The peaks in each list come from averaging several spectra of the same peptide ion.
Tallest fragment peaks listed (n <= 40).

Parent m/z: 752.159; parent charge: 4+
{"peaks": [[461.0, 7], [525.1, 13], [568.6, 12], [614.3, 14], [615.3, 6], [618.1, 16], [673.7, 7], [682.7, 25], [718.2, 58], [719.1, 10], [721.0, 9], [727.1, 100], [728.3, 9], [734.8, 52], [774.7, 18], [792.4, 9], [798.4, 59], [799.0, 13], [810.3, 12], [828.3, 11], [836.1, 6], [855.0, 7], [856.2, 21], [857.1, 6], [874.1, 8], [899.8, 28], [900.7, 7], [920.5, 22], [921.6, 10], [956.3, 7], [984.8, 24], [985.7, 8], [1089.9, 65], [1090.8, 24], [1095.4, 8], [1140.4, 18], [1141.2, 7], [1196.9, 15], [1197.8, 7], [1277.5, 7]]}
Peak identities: [(727.1, "b8 or y20^3+"), (1089.9, "y20^2+"), (798.4, "y22^3+"), (718.2, "y13^2+"), (899.8, "y16^2+"), (984.8, "y18^2+"), (920.5, "y8"), (856.2, "y15^2+"), (1140.4, "y21^2+"), (774.7, "y14^2+"), (618.1, "y11^2+"), (1196.9, "y22^2+"), (614.3, "b7"), (525.1, "y9^2+"), (810.3, "b9-H2O"), (568.6, "y10^2+"), (828.3, "b9"), (921.6, "y8 M+1"), (721.0, "b15-H2O^2+ or y20-H2O^3+"), (1095.4, "b12"), (1277.5, "b14-H2O"), (855.0, "y24^3+"), (461.0, "y8^2+"), (956.3, "y17^2+"), (836.1, "y23^3+")]
Best candidate: APDCGGILTPLGLSYLAEVSKPHAEVVLR (prob. 99%)
Modifications: none
Elemental formula: C135H221N35O40S
Intensity explained: 74%
Protein: Protein TENP (TENP, O42273)

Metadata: The origin of the sample is Gallus gallus. Peptide fragmentation: CID. The fragment scans are low resolution (about ±0.5 m/z).